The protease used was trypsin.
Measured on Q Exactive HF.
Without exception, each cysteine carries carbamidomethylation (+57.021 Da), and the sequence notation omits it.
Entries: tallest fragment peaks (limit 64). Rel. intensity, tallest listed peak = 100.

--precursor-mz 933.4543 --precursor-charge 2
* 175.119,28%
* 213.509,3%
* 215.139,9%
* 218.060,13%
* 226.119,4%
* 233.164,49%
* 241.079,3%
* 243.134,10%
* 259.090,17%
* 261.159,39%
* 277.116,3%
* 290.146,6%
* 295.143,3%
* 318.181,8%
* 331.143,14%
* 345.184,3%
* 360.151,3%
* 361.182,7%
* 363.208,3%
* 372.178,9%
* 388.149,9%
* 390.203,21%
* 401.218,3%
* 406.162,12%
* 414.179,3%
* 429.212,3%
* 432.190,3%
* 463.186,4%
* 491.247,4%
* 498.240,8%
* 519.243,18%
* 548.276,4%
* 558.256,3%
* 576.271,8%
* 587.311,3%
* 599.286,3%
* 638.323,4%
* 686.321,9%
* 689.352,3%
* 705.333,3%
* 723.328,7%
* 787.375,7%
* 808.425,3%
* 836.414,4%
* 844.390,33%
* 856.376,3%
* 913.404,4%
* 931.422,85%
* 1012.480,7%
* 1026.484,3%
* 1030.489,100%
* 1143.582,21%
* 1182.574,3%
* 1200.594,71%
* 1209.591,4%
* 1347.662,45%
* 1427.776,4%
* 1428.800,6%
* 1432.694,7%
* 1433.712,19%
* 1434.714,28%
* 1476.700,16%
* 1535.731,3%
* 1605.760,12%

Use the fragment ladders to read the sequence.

Since the precursor at m/z 933.4543 has charge 2+, its neutral mass is 1864.894 Da.

Reading the y ions from the C-terminus, with water plus a proton (19.018) as the start:
y1 175.119: +156.101 = R
y2 290.146: +115.027 = D
y3 361.182: +71.036 = A
y4 498.240: +137.058 = H
y5 599.286: +101.046 = T
y6 686.321: +87.035 = S
y7 787.375: +101.054 = T
y8 844.390: +57.015 = G
y9 931.422: +87.032 = S
y10 1030.489: +99.067 = V
y11 1143.582: +113.093 = L/I
y12 1200.594: +57.012 = G
y13 1347.662: +147.068 = F
y14 1476.700: +129.038 = E
y15 1605.760: +129.060 = E
Difference between MH+ and the last y ion: 260.14 = a gap that fits F + L/I (order open)

Stepping through the b ions from the N-terminus, beginning from a proton (1.007):
b2 261.159: +260.152 = a gap that fits F + L/I (order open)
b3 390.203: +129.044 = E
b4 519.243: +129.040 = E
b6 723.328: +204.085 = a gap that fits F + G (order open)
b7 836.414: +113.086 = L/I

That gives <gap 260.152>EEFGLVSGTSTHADR; these steps do not settle the rest. Read L as L or I.

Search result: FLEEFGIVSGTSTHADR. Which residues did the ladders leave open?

The gap of 260.152 is FL, calculated 260.152.
Its calculated mass is 1864.896 Da, and the precursor gives 1864.894.

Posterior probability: 99%
Assigned peaks: 175.12 -> y1 | 290.15 -> y2 | 361.18 -> y3 | 498.24 -> y4 | 599.29 -> y5 | 686.32 -> y6 | 787.38 -> y7 | 844.39 -> y8 | 931.42 -> y9 | 1030.49 -> y10 | 1143.58 -> y11 | 1200.59 -> y12 | 1347.66 -> y13 | 1476.70 -> y14 | 1605.76 -> y15 | 261.16 -> b2 | 390.20 -> b3 | 519.24 -> b4 | 723.33 -> b6 | 836.41 -> b7 | 414.18 -> y8-NH3²⁺ | 913.40 -> y9-H2O | 1012.48 -> y10-H2O | 1182.57 -> y12-H2O | 705.33 -> b6-H2O | 233.16 -> a2 | 491.25 -> a4 | 808.43 -> a7 | 215.14 -> internal LE-CO | 241.08 -> internal EE-H2O | 243.13 -> internal LE | 259.09 -> internal EE | 277.12 -> internal EF | 318.18 -> internal FGI | 372.18 -> internal LEE | 388.15 -> internal EEF-H2O | 406.16 -> internal EEF